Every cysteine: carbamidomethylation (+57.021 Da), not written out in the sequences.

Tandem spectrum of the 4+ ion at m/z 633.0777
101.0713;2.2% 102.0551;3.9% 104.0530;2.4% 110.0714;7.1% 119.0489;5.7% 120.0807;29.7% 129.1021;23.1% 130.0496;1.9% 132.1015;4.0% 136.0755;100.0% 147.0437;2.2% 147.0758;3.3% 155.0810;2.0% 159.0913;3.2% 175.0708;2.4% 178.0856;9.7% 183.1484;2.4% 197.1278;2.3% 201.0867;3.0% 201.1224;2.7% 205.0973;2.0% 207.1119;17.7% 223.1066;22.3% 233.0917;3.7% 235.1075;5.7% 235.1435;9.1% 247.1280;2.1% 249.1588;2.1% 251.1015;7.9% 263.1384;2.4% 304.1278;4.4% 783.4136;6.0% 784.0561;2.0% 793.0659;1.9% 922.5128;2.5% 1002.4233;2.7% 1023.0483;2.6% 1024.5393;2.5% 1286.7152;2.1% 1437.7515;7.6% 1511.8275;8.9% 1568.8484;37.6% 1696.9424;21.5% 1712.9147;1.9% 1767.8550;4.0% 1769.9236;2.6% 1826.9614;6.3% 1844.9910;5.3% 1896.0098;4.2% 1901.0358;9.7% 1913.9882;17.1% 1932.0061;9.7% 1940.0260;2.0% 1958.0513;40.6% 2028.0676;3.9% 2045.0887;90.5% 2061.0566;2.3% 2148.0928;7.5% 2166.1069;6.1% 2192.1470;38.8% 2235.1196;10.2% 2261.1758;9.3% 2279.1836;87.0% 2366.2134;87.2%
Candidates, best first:
* YSSFSGGFKGPQPRSLRVPAYDL, confident
Formula: C116H173N31O33
Theoretical neutral mass: 2528.2812 Da
Backbone bonds with an ion: 13 of 22
From protein: von Willebrand factor A domain-containing protein 5A (Vwa5a, Q99KC8)
Organism: Mus musculus
Measured neutral mass: 2528.282 Da
Stretches of unproven order: P11-Q12, P13-Y21
Fragment assignments: 101.0713 imm Q, 120.0807 imm F, 132.1015 y1, 136.0755 imm Y, 147.0758 internal-SS-CO, 155.0810 internal-GP, 175.0708 internal-SS, 197.1278 internal-VP, 201.1224 internal-SL, 205.0973 internal-GF, 207.1119 internal-SF-CO, 223.1066 a2, 233.0917 b2-H2O, 235.1075 internal-SF, 247.1280 y2, 251.1015 b2, 922.5128 y16^2, 1023.0483 y19^2, 1286.7152 y11, 1511.8275 y13, 1568.8484 y14, 1696.9424 y15, 1901.0358 y17, 1940.0260 y18-H2O, 1958.0513 y18, 2028.0676 y19-NH3, 2045.0887 y19, 2192.1470 y20, 2261.1758 y21-H2O, 2279.1836 y21, 2366.2134 y22

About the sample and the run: In terms of species, the sample is from Mus musculus. Digestion protocol: none (no protease). Data were collected on Q Exactive.